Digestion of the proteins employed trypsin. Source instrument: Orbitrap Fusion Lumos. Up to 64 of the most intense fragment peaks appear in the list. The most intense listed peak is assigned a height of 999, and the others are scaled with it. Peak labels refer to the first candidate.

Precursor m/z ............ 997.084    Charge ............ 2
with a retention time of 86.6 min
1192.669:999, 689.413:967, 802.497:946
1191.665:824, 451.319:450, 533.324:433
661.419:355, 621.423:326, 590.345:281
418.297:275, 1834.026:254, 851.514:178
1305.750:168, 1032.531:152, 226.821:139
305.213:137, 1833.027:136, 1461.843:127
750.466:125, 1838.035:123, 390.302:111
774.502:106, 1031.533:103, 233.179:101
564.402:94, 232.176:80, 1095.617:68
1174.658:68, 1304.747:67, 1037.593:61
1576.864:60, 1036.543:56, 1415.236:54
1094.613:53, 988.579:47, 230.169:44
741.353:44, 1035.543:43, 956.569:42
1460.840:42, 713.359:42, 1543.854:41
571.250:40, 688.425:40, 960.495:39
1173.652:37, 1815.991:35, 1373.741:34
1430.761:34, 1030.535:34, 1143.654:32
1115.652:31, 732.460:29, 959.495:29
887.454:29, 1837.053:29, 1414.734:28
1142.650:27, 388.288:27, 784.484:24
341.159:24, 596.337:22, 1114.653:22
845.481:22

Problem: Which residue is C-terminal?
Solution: It is lysine (K).

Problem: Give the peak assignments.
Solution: 451.319: y1 +K(tmtpro); 564.402: y2 +L; 621.423: y3 +G; 750.466: y4 +E; 851.514: y5 +T; 1037.593: y6 +W; 1094.613: y7 +G; 1191.665: y8 +P; 596.337: y8^2+; 1304.747: y9 +I; 1460.840: y11 +GV; 418.297: b1 +(tmtpro)-L; 533.324: b2 +D; 590.345: b3 +G; 689.413: b4 +V; 802.497: b5 +I; 956.569: b7 +PG; 1142.650: b8 +W; 732.460: y4-H2O; 1173.652: y8-H2O; 784.484: b5-H2O; 390.302: a1; 661.419: a4; 774.502: a5; 1114.653: a8; 341.159: internal-PGW; 571.250: internal-PGWTE; 305.213: whole tag; 1095.617: y7 isotope; 1143.654: b8 isotope; 1192.669: y8 isotope

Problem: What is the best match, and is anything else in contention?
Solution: (tmtpro)-LDGVIPGWTEGLK(tmtpro)
Confidence: very high
Alternatives: nothing close

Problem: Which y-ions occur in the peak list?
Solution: y1, y2, y3, y4, y5, y6, y7, y8, y9 and y11.